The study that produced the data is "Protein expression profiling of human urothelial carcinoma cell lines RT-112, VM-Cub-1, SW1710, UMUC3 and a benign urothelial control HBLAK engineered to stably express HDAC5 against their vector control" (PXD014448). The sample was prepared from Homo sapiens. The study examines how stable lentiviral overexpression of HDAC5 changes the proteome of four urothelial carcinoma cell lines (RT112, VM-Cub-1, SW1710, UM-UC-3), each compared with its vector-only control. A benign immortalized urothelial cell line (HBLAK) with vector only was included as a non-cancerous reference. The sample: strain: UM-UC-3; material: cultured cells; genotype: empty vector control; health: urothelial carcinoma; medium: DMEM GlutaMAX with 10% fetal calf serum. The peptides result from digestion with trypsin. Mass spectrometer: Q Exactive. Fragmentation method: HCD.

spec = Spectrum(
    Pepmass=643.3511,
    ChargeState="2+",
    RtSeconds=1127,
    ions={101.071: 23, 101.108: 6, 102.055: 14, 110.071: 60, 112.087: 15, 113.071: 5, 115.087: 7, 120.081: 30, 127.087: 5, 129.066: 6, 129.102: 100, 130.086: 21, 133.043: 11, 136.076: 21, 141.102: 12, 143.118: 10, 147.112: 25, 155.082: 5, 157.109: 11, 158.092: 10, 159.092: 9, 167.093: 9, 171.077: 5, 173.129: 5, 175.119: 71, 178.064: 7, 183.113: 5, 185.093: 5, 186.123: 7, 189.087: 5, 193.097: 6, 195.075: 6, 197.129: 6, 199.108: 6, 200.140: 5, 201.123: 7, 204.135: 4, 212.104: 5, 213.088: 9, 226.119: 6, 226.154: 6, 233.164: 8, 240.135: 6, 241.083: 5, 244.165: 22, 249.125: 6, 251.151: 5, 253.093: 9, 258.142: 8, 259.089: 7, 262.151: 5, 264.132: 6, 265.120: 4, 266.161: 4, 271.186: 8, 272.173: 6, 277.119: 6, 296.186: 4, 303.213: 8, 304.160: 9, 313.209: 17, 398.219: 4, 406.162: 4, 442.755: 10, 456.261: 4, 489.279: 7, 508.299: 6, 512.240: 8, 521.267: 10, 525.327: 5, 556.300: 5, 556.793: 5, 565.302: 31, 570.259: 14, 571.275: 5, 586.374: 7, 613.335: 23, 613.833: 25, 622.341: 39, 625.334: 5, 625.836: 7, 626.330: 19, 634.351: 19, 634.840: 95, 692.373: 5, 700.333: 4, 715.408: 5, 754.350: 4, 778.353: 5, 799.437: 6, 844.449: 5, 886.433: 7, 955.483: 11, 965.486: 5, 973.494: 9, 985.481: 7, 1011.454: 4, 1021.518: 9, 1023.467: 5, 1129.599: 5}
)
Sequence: RREEEGLQLR
Reliability: 50%
Runners-up: RREEEGIQLR - 50%
Mass alone cannot separate the I and L versions.
Observed mass: 1284.688 Da
Fragment ions, assuming the first: 634.840 is p-NH3++ | 175.119 is y_1 | 565.302 is y_9++ | 101.071 is imm Q | 634.351 is p-H2O++ | 313.209 is b_2 | 112.087 is imm R-NH3 | 102.055 is imm E | 157.109 is y_1-H2O | 955.483 is y_8-H2O | 158.092 is y_1-NH3 | 973.494 is y_8 | 586.374 is y_5 | 556.793 is y_9-NH3++ | 1129.599 is y_9 | 844.449 is y_7 | 715.408 is y_6 | 556.300 is b_9++ | 700.333 is b_5 | 296.186 is b_2-NH3